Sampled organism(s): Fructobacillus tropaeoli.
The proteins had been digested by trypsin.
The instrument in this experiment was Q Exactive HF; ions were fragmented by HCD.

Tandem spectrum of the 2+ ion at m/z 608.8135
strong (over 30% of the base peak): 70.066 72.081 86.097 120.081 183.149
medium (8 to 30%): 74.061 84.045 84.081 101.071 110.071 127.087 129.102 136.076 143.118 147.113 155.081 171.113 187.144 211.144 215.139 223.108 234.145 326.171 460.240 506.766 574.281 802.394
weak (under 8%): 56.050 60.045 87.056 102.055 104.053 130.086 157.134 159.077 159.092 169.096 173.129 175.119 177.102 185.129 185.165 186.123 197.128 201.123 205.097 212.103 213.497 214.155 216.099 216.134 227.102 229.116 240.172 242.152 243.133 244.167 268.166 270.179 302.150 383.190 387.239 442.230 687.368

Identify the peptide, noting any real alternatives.
FGPIDINPESK (near certain)

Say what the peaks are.
y_1 147.113 | y_2 234.145 | y_4 460.240 | y_5 574.281 | y_6 687.368 | y_7 802.394 | y_9^2 506.766 | b_2 205.097 | b_3 302.150 | y_1-H2O 129.102 | y_1-NH3 130.086 | y_2-H2O 216.134 | y_4-H2O 442.230 | a_2 177.102 | GP-CO internal 127.087 | GP internal 155.081 | PI-CO internal 183.149 | PI internal 211.144 | NP internal 212.103 | PE internal 227.102 | GPI internal 268.166 | PID internal 326.171 | GPID internal 383.190 | immonium S 60.045 | immonium P 70.066 | immonium E-H2O 84.045 | immonium K-NH3 84.081 | immonium L/I 86.097 | immonium N 87.056 | immonium E 102.055 | immonium F 120.081

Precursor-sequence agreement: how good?
A theoretical m/z of 608.8141 puts the error at -0.9 ppm.

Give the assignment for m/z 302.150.
The signal at m/z 302.150 is annotated b_3: the first 3 residues (FGP), charge 1+.

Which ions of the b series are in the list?
b2 and b3.

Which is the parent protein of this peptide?
Fructokinase (FTRO_0070900, A0A3F3H2T3), residues 61 to 71.